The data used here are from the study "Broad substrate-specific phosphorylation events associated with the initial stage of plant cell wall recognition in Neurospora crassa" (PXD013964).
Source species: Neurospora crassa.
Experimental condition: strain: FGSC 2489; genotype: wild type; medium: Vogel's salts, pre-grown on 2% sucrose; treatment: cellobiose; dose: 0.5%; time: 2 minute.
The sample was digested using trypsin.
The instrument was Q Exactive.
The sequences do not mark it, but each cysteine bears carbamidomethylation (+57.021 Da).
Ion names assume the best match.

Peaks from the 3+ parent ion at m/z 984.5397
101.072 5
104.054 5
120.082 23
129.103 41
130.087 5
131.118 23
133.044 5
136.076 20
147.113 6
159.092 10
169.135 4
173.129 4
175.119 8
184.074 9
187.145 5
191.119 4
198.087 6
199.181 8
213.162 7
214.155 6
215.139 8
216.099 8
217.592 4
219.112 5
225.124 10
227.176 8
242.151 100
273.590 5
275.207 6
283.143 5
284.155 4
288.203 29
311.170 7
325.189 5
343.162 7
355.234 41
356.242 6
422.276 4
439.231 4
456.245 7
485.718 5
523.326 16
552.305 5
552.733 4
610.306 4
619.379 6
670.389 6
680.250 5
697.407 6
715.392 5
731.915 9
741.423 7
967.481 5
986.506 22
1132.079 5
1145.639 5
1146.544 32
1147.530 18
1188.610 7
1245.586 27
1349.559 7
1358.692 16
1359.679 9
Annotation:
147.113 y1 +K
275.207 y2 +K
422.276 y3 +F
523.326 y4 +T
670.389 y5 +F
741.423 y6 +A
986.506 y9 +GGM
1146.544 y10 +C
1358.692 y12 +IV
242.151 b2 +IQ
355.234 b3 +L
129.103 y1-H2O
130.087 y1-NH3
456.245 y8-H2O++
225.124 b2-NH3
731.915 b13-H2O++
214.155 a2
187.145 internal-TL-CO
191.119 internal-AF-CO
198.087 internal-NT-H2O
199.181 internal-LI-CO
215.139 internal-TL
216.099 internal-NT
219.112 internal-AF
227.176 internal-LI
343.162 internal-IDN
101.072 imm(Q)
104.054 imm(M)
120.082 imm(F)
133.044 imm(C(cam))
Best match: IQLIDNLLDKVNTLIVCGGMAFTFKK
Est. probability: 90%
PTMs: only the fixed ones
Theoretical neutral mass: 2950.6024 Da
Error: -1.7 ppm
Share of listed intensity explained: 61%
Backbone bonds with an ion: 11 of 25
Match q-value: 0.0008
From protein: Phosphoglycerate kinase (pgk-1, P38667)
Organism: Neurospora crassa
Stretches of unproven order: I1-Q2, I4-L14, I15-V16, G18-M20